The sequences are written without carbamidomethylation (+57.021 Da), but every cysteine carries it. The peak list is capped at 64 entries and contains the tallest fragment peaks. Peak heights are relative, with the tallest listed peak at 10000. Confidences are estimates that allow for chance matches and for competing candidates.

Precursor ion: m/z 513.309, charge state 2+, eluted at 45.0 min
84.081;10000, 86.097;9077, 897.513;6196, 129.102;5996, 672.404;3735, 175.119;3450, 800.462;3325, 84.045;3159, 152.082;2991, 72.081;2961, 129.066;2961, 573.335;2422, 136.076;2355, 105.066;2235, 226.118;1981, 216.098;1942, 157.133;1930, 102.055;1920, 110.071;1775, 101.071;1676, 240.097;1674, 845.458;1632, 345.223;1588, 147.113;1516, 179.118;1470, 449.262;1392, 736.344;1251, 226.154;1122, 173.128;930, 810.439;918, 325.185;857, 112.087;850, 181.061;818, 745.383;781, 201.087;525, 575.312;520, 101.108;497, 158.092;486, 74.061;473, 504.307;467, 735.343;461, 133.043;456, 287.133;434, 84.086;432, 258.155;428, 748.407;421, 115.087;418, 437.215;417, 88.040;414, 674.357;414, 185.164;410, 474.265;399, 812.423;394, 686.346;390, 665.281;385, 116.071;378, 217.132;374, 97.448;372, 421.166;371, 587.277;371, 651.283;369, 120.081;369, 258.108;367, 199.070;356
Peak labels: 72.081 is V immonium | 84.045 is E-H2O immonium | 84.081 is K-NH3 immonium | 86.097 is L/I immonium | 101.071 is Q immonium | 101.108 is a1 | 102.055 is E immonium | 112.087 is R-NH3 immonium | 158.092 is y1-NH3 | 175.119 is y1 | 226.154 is b2 | 325.185 is int. PQV | 345.223 is y3 | 449.262 is y8(2+) | 474.265 is y4 | 504.307 is precursor-H2O(2+) | 573.335 is y5 | 672.404 is y6 | 800.462 is y7 | 897.513 is y8
Proposed peptides:
1) KPQVVEGLR: 0.99
Formula: C45H80N14O13 | Bond coverage: 7 of 8 | Observed mass: 1024.603 Da

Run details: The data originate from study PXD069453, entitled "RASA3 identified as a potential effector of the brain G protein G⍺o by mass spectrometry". The sample analysed here came from Mus musculus. The sample: material: whole brain lysate immunoprecipitate; treatment: anti-Gαo IP, GTPγS; dose: 100 µM nucleotide; extract: gel plug in-gel tryptic digest. Enzyme: trypsin. The spectra were recorded on Q Exactive Plus.